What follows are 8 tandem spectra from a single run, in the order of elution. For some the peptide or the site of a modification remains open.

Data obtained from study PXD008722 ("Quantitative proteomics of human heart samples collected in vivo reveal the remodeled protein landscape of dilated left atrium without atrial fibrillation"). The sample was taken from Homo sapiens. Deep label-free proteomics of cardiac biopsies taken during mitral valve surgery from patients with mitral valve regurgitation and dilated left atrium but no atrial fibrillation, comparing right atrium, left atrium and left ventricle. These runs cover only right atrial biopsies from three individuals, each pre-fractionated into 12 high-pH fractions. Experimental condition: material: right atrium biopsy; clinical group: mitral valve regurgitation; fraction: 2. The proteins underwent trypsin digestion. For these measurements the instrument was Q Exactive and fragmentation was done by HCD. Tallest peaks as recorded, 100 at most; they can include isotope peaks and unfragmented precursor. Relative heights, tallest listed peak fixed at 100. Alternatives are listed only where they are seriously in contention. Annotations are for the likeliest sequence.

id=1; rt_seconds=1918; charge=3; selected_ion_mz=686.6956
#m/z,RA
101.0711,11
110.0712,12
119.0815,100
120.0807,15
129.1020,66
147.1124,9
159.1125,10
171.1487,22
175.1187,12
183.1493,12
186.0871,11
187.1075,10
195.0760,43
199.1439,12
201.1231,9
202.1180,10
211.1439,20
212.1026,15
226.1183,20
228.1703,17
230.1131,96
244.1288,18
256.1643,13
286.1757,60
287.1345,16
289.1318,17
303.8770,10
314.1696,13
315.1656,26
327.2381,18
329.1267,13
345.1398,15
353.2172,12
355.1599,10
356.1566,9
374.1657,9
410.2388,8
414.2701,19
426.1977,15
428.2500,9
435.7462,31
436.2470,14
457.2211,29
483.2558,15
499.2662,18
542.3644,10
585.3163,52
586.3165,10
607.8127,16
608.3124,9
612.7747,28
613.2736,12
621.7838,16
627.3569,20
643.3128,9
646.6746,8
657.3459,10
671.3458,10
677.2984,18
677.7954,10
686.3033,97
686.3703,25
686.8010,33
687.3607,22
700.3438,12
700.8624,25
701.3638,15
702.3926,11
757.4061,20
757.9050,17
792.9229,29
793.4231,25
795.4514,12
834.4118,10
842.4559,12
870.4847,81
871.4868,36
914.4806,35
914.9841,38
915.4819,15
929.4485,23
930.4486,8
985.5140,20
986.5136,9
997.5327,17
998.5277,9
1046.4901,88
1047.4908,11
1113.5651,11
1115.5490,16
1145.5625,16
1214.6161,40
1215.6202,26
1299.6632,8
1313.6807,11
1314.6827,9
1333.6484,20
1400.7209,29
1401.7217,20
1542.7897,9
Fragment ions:
* 230.1131 = b2
* 870.4847 = y8
* 286.1757 = y3
* 585.3163 = int PAC[Carbamidomethyl]KK
* 1214.6161 = y11
* 914.9841 = y18++ iso1
* 871.4868 = y8 iso1
* 914.4806 = y18++
* 435.7462 = y8++
* 792.9229 = y15++
* 1400.7209 = y13
* 457.2211 = int PAC[Carbamidomethyl]K
* 315.1656 = int GSVA
* 1215.6202 = y11 iso1
* 700.8624 = y13++
* 793.4231 = y15++ iso1
* 226.1183 = int GSV-H2O
* 757.4061 = y14++
* 1401.7217 = y13 iso1
* 985.5140 = y9
* 414.2701 = y4
* 244.1288 = int GSV
* 757.9050 = y14++ iso1
* 607.8127 = y11++
* 287.1345 = b3
* 701.3638 = y13++ iso1
* 345.1398 = int TQD
* 212.1026 = b2-H2O
* 915.4819 = y18++ iso2
* 436.2470 = y8++ iso1
* 329.1267 = int PAC[Carbamidomethyl]
* 842.4559 = y16++
* 101.0711 = imm(Q)
* 1313.6807 = y12
* 702.3926 = y6
* 1113.5651 = y10
* 542.3644 = y5
* 586.3165 = int PAC[Carbamidomethyl]KK iso1
* 202.1180 = a2
* 1314.6827 = y12 iso1
* 608.3124 = y11++ iso1
* 374.1657 = b4
* 356.1566 = b4-H2O
* 986.5136 = y9 iso1
Peptide candidates:
- TQGSVALSVTQDPAC[Carbamidomethyl]KKPLG at M+1: 99%
Modified residues: carbamidomethylation on C15
Elemental formula: C87H149N25O30S
From protein: 3-hydroxyanthranilate 3,4-dioxygenase (HAAO, P46952)
Organism: Homo sapiens
Residues the ladder does not order: T1-Q2, P13-A14, P18-G20

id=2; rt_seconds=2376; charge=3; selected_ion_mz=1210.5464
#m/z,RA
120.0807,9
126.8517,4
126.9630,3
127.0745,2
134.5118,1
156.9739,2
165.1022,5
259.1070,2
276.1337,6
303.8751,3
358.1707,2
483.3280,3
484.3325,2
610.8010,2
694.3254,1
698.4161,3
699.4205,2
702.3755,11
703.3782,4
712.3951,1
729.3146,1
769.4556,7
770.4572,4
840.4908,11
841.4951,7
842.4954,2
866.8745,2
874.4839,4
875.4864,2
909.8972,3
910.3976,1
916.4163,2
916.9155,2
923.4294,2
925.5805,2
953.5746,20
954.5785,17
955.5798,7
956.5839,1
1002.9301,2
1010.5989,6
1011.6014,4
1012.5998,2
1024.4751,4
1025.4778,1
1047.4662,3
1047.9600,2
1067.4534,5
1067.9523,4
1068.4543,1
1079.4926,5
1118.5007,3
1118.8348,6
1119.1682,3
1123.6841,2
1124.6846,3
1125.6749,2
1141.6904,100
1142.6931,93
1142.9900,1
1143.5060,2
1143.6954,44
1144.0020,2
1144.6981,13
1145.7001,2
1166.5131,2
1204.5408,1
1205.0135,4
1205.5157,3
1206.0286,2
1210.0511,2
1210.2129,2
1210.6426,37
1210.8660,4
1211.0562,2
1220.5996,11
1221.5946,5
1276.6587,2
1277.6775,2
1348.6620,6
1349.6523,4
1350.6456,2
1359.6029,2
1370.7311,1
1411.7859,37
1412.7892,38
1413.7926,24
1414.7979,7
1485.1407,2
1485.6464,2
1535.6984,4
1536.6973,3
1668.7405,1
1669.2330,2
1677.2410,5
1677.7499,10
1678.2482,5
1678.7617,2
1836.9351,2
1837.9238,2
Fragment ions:
* 1220.5996 = y11
* 1677.7499 = y29++ iso1
* 120.0807 = imm(F)
* 276.1337 = b2
* 1118.8348 = y29+++ iso1
* 1678.2482 = y29++ iso2
* 1221.5946 = y11 iso1
* 1677.2410 = y29++
* 1067.4534 = b18-NH3++
* 1535.6984 = y14
* 1205.0135 = b20++
* 1024.4751 = y9
* 1067.9523 = b18-NH3++ iso1
* 1119.1682 = y29+++ iso2
* 1118.5007 = y29+++
* 1047.4662 = b17++
* 1205.5157 = b20++ iso1
* 1536.6973 = y14 iso1
* 1047.9600 = b17++ iso1
* 1485.6464 = y25++ iso1
* 1210.2129 = parent+++
* 923.4294 = y8
* 1485.1407 = y25++
* 259.1070 = b2-NH3
* 916.4163 = b15++
* 610.8010 = y11++
* 866.8745 = b14++
* 916.9155 = b15++ iso1
* 1678.7617 = y29++ iso3
* 1669.2330 = y29-NH3++ iso1
* 1668.7405 = y29-NH3++
* 1068.4543 = b18-NH3++ iso2
* 1204.5408 = parent-NH3+++
* 1025.4778 = y9 iso1
* 694.3254 = y6
Peptide candidates:
- FQPSTVHDYRQEEDVFDGEEPVTTQTSEETK at M+1: 90%
Modified residues: none
Elemental formula: C155H230N40O61
From protein: Dystonin (DST, Q03001)
Organism: Homo sapiens
Residues the ladder does not order: F1-Q2, P3-V6, H7-D14, F16-D17, G18-E20, P21-V22, T24-Q25, T26-K31

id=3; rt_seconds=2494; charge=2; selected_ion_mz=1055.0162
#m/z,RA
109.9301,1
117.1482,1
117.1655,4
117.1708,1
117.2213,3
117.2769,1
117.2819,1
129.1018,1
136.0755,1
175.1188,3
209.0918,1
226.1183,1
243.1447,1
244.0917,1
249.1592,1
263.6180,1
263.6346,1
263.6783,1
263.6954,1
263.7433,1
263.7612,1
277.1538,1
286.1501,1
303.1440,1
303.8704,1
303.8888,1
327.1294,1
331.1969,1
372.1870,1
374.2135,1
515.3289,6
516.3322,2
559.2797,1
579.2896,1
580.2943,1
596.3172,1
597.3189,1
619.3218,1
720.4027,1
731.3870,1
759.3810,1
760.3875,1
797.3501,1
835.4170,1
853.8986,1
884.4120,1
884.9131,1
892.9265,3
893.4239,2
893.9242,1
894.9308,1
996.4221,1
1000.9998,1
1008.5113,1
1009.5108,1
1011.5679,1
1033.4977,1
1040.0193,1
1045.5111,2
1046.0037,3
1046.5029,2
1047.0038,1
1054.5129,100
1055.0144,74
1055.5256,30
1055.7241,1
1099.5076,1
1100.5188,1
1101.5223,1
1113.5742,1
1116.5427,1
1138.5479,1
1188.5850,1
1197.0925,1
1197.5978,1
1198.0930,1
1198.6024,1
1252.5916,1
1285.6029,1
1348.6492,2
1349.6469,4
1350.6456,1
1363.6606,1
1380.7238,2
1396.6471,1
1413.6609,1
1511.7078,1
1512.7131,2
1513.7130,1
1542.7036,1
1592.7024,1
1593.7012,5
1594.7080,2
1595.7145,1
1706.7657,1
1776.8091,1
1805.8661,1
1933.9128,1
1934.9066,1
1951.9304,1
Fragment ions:
* 1054.5129 = parent++
* 1055.0144 = parent++ iso1
* 515.3289 = y4
* 1593.7012 = b13
* 1349.6469 = y12
* 175.1188 = y1
* 1046.0037 = parent-H2O++ iso1
* 1594.7080 = b13 iso1
* 1045.5111 = parent-H2O++
* 516.3322 = y4 iso1
* 1512.7131 = y13
* 1046.5029 = parent-H2O++ iso2
* 1350.6456 = y12 iso1
* 596.3172 = b4
* 136.0755 = imm(Y)
* 797.3501 = b13++
* 1100.5188 = b9 iso1
* 286.1501 = y2-NH3
* 1513.7130 = y13 iso1
* 759.3810 = b5
* 1047.0038 = parent-H2O++ iso3
* 249.1592 = a2
* 1805.8661 = b15
* 277.1538 = b2
* 597.3189 = b4 iso1
* 1933.9128 = b16
* 1009.5108 = y8
* 760.3875 = b5 iso1
* 1595.7145 = b13 iso2
* 1934.9066 = b16 iso1
* 1099.5076 = b9
* 579.2896 = b4-NH3
* 1706.7657 = b14
* 1252.5916 = y11
* 580.2943 = int YRYP
* 244.0917 = int GGE
* 1101.5223 = b9 iso2
* 853.8986 = b14++
* 1138.5479 = y9
* 731.3870 = a5
Peptide candidates:
- YLYRYPGGESYQ[Deamidated]DLVQR at M+1: 70%
- YLYRYPGGESYQDLVQR at M+2: 20%
Deamidation and a 13C precursor both add about 1 Da.
From protein: 6-phosphofructo-2-kinase/fructose-2,6-bisphosphatase 2 (PFKFB2, O60825)
Organism: Homo sapiens

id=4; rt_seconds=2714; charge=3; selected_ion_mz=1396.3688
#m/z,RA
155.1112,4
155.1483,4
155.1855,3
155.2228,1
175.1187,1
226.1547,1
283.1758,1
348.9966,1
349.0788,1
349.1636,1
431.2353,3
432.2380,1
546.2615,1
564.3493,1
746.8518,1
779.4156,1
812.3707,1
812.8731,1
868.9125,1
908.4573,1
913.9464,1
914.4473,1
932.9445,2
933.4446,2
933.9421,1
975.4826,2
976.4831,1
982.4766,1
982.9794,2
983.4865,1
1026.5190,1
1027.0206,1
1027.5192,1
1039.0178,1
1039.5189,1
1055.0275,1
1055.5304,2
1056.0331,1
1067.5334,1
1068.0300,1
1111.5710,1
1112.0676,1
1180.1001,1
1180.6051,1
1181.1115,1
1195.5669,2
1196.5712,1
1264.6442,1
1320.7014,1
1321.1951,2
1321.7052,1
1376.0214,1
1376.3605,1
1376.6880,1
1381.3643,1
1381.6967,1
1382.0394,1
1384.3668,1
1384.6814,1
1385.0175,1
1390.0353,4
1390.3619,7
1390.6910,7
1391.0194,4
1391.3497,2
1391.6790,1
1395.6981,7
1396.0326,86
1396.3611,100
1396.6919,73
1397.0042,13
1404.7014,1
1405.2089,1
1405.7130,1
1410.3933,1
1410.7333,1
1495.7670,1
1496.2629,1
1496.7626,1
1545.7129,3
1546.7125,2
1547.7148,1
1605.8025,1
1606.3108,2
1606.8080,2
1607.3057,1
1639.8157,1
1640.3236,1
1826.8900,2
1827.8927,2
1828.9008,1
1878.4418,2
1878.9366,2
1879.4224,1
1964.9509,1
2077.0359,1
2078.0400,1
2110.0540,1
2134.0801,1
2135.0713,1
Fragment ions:
* 1396.3611 = parent+++ iso2
* 1396.0326 = parent+++ iso1
* 1396.6919 = parent+++ iso3
* 1390.6910 = parent-NH3+++ iso2
* 1395.6981 = parent+++
* 1390.3619 = parent-NH3+++ iso1
* 1391.0194 = parent-NH3+++ iso3
* 1390.0353 = parent-NH3+++
* 431.2353 = y4
* 1545.7129 = y15
* 975.4826 = y9
* 1321.1951 = b25++ iso1
* 1606.3108 = b31++ iso1
* 1826.8900 = y18
* 1546.7125 = y15 iso1
* 1195.5669 = b11
* 982.9794 = b18++ iso1
* 1827.8927 = y18 iso1
* 1606.8080 = b31++ iso2
* 932.9445 = b17++
* 1055.5304 = y21++ iso1
* 933.4446 = b17++ iso1
* 1321.7052 = b25++ iso2
* 1055.0275 = y21++
* 1027.0206 = y20++ iso1
* 1496.2629 = y29++ iso1
* 1026.5190 = y20++
* 1320.7014 = b25++
* 982.4766 = b18++
* 1180.6051 = b22++ iso1
* 226.1547 = int PK
* 1196.5712 = b11 iso1
* 976.4831 = y9 iso1
* 908.4573 = b8
* 1496.7626 = y29++ iso2
* 2078.0400 = b19 iso1
* 812.3707 = b15++
* 1039.5189 = b19++ iso1
* 2077.0359 = b19
* 2135.0713 = b20 iso1
* 1180.1001 = b22++
* 1112.0676 = y22++ iso1
* 1056.0331 = y21++ iso2
* 868.9125 = b16++
* 913.9464 = y18++
* 1607.3057 = b31++ iso3
* 746.8518 = b14++
* 933.9421 = b17++ iso2
* 546.2615 = y5
* 1181.1115 = b22++ iso2
* 1068.0300 = b20++ iso1
* 1547.7148 = y15 iso2
* 1067.5334 = b20++
* 1039.0178 = b19++
* 1828.9008 = y18 iso2
* 1605.8025 = b31++
* 1111.5710 = y22++
* 914.4473 = y18++ iso1
* 1495.7670 = y29++
* 1027.5192 = y20++ iso2
* 175.1187 = y1
* 779.4156 = b7
* 983.4865 = b18++ iso2
* 432.2380 = y4 iso1
* 812.8731 = b15++ iso1
* 283.1758 = int GPK
* 2134.0801 = b20
Peptide candidates:
- ARVHVSEEGTEPEAMLQVLGPKPALPAGTEDTAKEDAANR at M+2: 99%
Modified residues: none
Elemental formula: C177H290N52O63S
From protein: Gelsolin (GSN, P06396)
Organism: Homo sapiens
Residues the ladder does not order: A1-E7, G9-E11, P12-A14, P21-K22, P23-L25, P26-D31, T32-E35, A37-N39

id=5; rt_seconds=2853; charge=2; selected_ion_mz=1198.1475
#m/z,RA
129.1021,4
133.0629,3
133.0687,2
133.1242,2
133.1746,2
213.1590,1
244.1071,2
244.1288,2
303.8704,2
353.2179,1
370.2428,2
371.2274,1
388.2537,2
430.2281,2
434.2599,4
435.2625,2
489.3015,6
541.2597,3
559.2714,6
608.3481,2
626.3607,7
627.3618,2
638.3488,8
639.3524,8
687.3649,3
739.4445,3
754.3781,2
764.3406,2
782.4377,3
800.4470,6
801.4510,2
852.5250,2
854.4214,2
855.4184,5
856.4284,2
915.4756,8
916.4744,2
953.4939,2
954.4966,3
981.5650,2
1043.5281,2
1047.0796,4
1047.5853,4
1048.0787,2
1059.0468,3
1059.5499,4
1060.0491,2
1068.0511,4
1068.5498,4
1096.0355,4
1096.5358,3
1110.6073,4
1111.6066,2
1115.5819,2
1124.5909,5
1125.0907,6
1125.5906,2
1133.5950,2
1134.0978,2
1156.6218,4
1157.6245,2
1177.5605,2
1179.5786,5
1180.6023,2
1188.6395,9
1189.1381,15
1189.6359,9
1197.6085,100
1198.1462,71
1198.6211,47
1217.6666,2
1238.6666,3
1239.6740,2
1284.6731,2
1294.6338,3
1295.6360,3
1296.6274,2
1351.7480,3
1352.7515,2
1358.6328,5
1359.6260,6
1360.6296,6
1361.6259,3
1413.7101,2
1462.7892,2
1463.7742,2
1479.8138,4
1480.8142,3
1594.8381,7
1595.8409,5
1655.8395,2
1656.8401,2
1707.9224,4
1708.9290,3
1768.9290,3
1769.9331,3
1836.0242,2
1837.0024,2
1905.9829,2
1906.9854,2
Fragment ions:
* 1189.1381 = parent-NH3++
* 1188.6395 = parent-H2O++
* 1189.6359 = parent-NH3++ iso1
* 915.4756 = b8
* 1594.8381 = y13
* 626.3607 = y5
* 489.3015 = y4
* 800.4470 = b7
* 1125.0907 = b19++ iso1
* 559.2714 = b5
* 1595.8409 = y13 iso1
* 1124.5909 = b19++
* 1047.5853 = y17++ iso1
* 1110.6073 = y9
* 1707.9224 = y14
* 1156.6218 = b10
* 1068.5498 = b18++ iso1
* 1059.5499 = b18-H2O++ iso1
* 1068.0511 = b18++
* 1047.0796 = y17++
* 1479.8138 = y12
* 129.1021 = y1-H2O
* 739.4445 = y6
* 1238.6666 = y10
* 1708.9290 = y14 iso1
* 687.3649 = b6
* 1480.8142 = y12 iso1
* 1768.9290 = b15
* 1059.0468 = b18-H2O++
* 782.4377 = b7-H2O
* 541.2597 = b5-H2O
* 1769.9331 = b15 iso1
* 1351.7480 = y11
* 1043.5281 = b9
* 852.5250 = y7
* 1655.8395 = b14
* 1413.7101 = b12
* 1125.5906 = b19++ iso2
* 1462.7892 = y12-NH3
* 916.4744 = b8 iso1
* 981.5650 = y8
* 1836.0242 = y15
* 801.4510 = b7 iso1
* 1656.8401 = b14 iso1
* 430.2281 = b4
* 1352.7515 = y11 iso1
* 1239.6740 = y10 iso1
* 244.1288 = int DK
* 1284.6731 = b11
* 1905.9829 = b16
* 1111.6066 = y9 iso1
* 953.4939 = b16++
* 388.2537 = y3
* 1048.0787 = y17++ iso2
* 1060.0491 = b18-H2O++ iso2
* 1115.5819 = b19-H2O++
* 1906.9854 = b16 iso1
* 627.3618 = y5 iso1
* 608.3481 = y5-H2O
* 1157.6245 = b10 iso1
* 370.2428 = y3-H2O
* 371.2274 = y3-NH3
Peptide candidates:
- VSDKEKIDQLQEELLHTQLK at M+1: 99%
Modified residues: none
Elemental formula: C104H176N28O36
From protein: Dynamin-like GTPase OPA1, mitochondrial (OPA1, O60313)
Organism: Homo sapiens
Residues the ladder does not order: V1-D3

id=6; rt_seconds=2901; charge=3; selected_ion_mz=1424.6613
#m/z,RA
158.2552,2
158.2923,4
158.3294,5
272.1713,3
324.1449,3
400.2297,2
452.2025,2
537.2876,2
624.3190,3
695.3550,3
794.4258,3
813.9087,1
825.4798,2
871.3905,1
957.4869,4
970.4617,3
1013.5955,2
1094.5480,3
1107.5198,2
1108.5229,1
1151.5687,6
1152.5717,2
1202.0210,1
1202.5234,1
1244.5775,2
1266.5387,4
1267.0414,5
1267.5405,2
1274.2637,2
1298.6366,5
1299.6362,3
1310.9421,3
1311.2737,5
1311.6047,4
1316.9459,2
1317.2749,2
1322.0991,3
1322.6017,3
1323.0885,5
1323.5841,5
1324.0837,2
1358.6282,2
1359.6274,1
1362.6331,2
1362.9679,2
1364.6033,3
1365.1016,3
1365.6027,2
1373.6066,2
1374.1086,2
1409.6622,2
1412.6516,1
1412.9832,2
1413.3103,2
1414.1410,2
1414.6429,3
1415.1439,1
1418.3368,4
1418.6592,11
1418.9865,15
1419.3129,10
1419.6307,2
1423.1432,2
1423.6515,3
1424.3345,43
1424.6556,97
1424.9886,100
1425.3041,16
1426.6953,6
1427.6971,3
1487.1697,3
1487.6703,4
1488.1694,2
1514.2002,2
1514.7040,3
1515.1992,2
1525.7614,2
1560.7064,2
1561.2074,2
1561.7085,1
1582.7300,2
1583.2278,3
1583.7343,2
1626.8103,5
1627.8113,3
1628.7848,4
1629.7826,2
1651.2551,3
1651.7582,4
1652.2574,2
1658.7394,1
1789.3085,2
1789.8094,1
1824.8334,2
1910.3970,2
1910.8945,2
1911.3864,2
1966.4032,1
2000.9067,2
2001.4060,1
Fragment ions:
* 1424.3345 = parent+++
* 1418.9865 = parent-NH3+++ iso1
* 1418.6592 = parent-NH3+++
* 1419.3129 = parent-NH3+++ iso2
* 1426.6953 = y12
* 1151.5687 = y10
* 1267.0414 = b21++ iso1
* 1298.6366 = y11
* 1626.8103 = y14
* 1266.5387 = b21++
* 1651.7582 = y28++ iso1
* 1487.6703 = b25++ iso1
* 1628.7848 = b14
* 957.4869 = y8
* 272.1713 = y2
* 695.3550 = y6
* 1514.7040 = y26++ iso1
* 1427.6971 = y12 iso1
* 1487.1697 = b25++
* 1365.1016 = b23-H2O++ iso1
* 1322.0991 = y22++
* 970.4617 = b8
* 1364.6033 = b23-H2O++
* 1322.6017 = y22++ iso1
* 794.4258 = y7
* 1414.6429 = b24-H2O++ iso1
* 1651.2551 = y28++
* 1299.6362 = y11 iso1
* 1583.2278 = y27++ iso1
* 324.1449 = b2
* 1627.8113 = y14 iso1
* 1094.5480 = y9
* 624.3190 = y5
* 1107.5198 = b9
* 1152.5717 = y10 iso1
* 1514.2002 = y26++
* 1244.5775 = b10
* 1561.2074 = b26++ iso1
* 1525.7614 = y13
* 1652.2574 = y28++ iso2
* 1583.7343 = y27++ iso2
* 1582.7300 = y27++
* 1414.1410 = b24-H2O++
* 1629.7826 = b14 iso1
* 452.2025 = b3
* 1267.5405 = b21++ iso2
* 1910.8945 = y33++ iso1
* 1374.1086 = b23++ iso1
* 400.2297 = y3
* 1373.6066 = b23++
* 1409.6622 = y12-NH3
* 1515.1992 = y26++ iso2
* 1488.1694 = b25++ iso2
* 1365.6027 = b23-H2O++ iso2
* 1560.7064 = b26++
* 537.2876 = y4
* 1911.3864 = y33++ iso2
* 1910.3970 = y33++
* 1202.0210 = b20++
* 1415.1439 = b24-H2O++ iso2
* 1202.5234 = b20++ iso1
* 813.9087 = y14++
* 871.3905 = b7
* 1561.7085 = b26++ iso2
* 1108.5229 = b9 iso1
Peptide candidates:
- WHQGPQHVHHGLVDEEEEEEEITVQFGHYVASHQPR at M+1: 99%
Modified residues: none
Elemental formula: C188H268N56O60
From protein: Sarcoplasmic reticulum histidine-rich calcium-binding protein (HRC, P23327)
Organism: Homo sapiens
Residues the ladder does not order: W1-H2, G4-H7, G11-D14, P35-R36

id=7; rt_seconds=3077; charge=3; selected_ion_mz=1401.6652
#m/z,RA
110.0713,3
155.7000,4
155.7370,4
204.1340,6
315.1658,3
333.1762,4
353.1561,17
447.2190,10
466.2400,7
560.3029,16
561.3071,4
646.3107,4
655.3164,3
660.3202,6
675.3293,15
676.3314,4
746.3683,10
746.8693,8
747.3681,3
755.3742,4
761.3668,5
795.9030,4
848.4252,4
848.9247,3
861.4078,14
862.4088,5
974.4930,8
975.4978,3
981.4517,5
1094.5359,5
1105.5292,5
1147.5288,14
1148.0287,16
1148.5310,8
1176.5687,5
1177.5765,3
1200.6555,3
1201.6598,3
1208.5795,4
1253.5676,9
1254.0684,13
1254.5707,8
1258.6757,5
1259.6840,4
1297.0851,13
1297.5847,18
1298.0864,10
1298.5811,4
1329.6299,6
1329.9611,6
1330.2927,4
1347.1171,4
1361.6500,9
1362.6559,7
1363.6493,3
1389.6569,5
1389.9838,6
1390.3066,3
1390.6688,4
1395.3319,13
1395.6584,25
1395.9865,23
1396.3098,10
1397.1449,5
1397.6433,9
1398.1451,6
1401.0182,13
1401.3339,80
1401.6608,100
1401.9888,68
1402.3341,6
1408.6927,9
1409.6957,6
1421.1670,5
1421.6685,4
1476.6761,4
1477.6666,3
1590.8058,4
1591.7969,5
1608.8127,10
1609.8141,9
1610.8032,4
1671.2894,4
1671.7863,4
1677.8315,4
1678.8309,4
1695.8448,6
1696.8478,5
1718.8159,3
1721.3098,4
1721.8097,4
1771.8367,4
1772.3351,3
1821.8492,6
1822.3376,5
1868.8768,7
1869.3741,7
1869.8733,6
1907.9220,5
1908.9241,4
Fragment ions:
* 1297.5847 = y25++ iso1
* 353.1561 = b3
* 560.3029 = y5
* 1148.0287 = y22++ iso1
* 675.3293 = y6
* 861.4078 = y7
* 1147.5288 = y22++
* 1254.0684 = y24++ iso1
* 1297.0851 = y25++
* 1608.8127 = b15
* 447.2190 = y4
* 1298.0864 = y25++ iso2
* 746.3683 = b14-H2O++
* 1361.6500 = y12
* 1253.5676 = y24++
* 1609.8141 = b15 iso1
* 1397.6433 = y27++ iso1
* 1408.6927 = b13
* 1148.5310 = y22++ iso2
* 974.4930 = y8
* 1254.5707 = y24++ iso2
* 746.8693 = b14-H2O++ iso1
* 466.2400 = b4
* 1868.8768 = b36-H2O++
* 1869.3741 = b36-H2O++ iso1
* 1362.6559 = y12 iso1
* 1869.8733 = b36-H2O++ iso2
* 204.1340 = y2
* 1398.1451 = y27++ iso2
* 660.3202 = b6
* 1695.8448 = b16
* 1409.6957 = b13 iso1
* 1094.5359 = b10
* 1696.8478 = b16 iso1
* 862.4088 = y7 iso1
* 1176.5687 = y10
* 981.4517 = b9
* 1105.5292 = y9
* 1397.1449 = y27++
* 1591.7969 = b15-NH3
* 761.3668 = b7
* 1907.9220 = b18
* 1590.8058 = b15-H2O
* 1476.6761 = y13
* 1298.5811 = y25++ iso3
* 1678.8309 = b16-H2O iso1
* 1208.5795 = b11
* 1908.9241 = b18 iso1
* 333.1762 = y3
* 1677.8315 = b16-H2O
* 561.3071 = y5 iso1
* 795.9030 = b15-H2O++
* 676.3314 = y6 iso1
* 848.4252 = b16++
* 755.3742 = b14++
* 646.3107 = b12-H2O++
* 848.9247 = b16++ iso1
* 747.3681 = b14-H2O++ iso2
* 110.0713 = imm(H)
* 655.3164 = b12++
* 1363.6493 = y12 iso2
* 315.1658 = y3-H2O
* 975.4978 = y8 iso1
* 1177.5765 = y10 iso1
* 1718.8159 = y16
Peptide candidates:
- TNHIGHTGYLNTVTVSPDGSLC[Carbamidomethyl]ASGGKDGQAMLWDLNEGK at M+2: 99%
Modified residues: carbamidomethylation on C22
Elemental formula: C178H278N52O62S2
From protein: Small ribosomal subunit protein RACK1 (RACK1, P63244)
Organism: Homo sapiens
Residues the ladder does not order: T1-H3, G5-H6, G8-Y9, P17-D18, G19-S24, G25-K27, G29-Q30, G39-K40

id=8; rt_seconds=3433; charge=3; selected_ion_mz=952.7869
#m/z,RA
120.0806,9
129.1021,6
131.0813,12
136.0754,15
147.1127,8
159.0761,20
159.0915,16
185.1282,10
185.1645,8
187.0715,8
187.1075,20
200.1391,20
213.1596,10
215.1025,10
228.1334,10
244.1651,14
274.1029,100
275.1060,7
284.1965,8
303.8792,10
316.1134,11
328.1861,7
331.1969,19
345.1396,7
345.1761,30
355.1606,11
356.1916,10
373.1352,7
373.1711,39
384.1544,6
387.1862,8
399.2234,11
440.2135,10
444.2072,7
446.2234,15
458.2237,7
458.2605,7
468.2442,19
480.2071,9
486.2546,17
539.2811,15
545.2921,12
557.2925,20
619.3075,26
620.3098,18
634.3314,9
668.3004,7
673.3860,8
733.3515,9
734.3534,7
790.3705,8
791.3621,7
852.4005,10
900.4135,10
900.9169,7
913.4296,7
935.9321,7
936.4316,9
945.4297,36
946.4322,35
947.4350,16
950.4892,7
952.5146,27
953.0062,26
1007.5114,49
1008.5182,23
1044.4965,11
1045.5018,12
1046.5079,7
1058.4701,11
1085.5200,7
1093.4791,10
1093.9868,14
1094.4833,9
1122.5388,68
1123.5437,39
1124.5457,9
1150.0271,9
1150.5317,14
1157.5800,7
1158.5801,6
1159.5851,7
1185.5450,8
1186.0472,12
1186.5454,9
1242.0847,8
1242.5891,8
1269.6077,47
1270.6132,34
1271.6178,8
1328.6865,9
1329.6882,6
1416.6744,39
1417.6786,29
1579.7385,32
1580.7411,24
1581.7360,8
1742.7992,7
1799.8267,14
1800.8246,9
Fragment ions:
* 274.1029 = b3
* 1122.5388 = y10
* 1007.5114 = y9
* 1269.6077 = y11
* 1123.5437 = y10 iso1
* 1416.6744 = y12
* 373.1711 = b4
* 1270.6132 = y11 iso1
* 1579.7385 = y13
* 345.1761 = a4
* 1417.6786 = y12 iso1
* 1580.7411 = y13 iso1
* 1008.5182 = y9 iso1
* 557.2925 = b6
* 159.0761 = b2
* 331.1969 = y3
* 468.2442 = b5-H2O
* 486.2546 = b5
* 539.2811 = b6-H2O
* 136.0754 = imm(Y)
* 446.2234 = y4
* 244.1651 = y2
* 1093.9868 = y19++ iso1
* 1150.5317 = y20++ iso1
* 1799.8267 = y15
* 545.2921 = y5
* 131.0813 = a2
* 1186.0472 = y21++ iso1
* 316.1134 = int ADE
* 399.2234 = int ADVL
* 355.1606 = b4-H2O
* 1093.4791 = y19++
* 213.1596 = int VL
* 900.4135 = y15++
* 185.1282 = int LA
* 215.1025 = y4-NH3++
* 1800.8246 = y15 iso1
* 936.4316 = y16++ iso1
* 1150.0271 = y20++
* 1094.4833 = y19++ iso2
* 120.0806 = imm(F)
* 1186.5454 = y21++ iso2
* 1124.5457 = y10 iso2
* 284.1965 = int VLA
* 1185.5450 = y21++
* 147.1127 = y1
* 1271.6178 = y11 iso2
* 187.0715 = int AD
* 185.1645 = int VL-CO
* 790.3705 = y13++
* 673.3860 = y6
* 1242.5891 = y22++ iso1
* 1242.0847 = y22++
* 1581.7360 = y13 iso2
* 900.9169 = y15++ iso1
* 328.1861 = int DVL
* 1742.7992 = y14
* 458.2605 = a5
* 950.4892 = y8
* 275.1060 = b3 iso1
* 373.1352 = int DEAG
* 935.9321 = y16++
* 129.1021 = y1-H2O
* 384.1544 = int GYY
Peptide candidates:
- SADVLALADEAGYYFFN[Deamidated]GNYKVDSPK at M+1: 90%
Modified residues: deamidation on N17
Elemental formula: C131H187N29O43
From protein: ADAMTS-like protein 2 (ADAMTSL2, Q86TH1)
Organism: Homo sapiens
Residues the ladder does not order: S1-A2, A8-E10, N19-Y20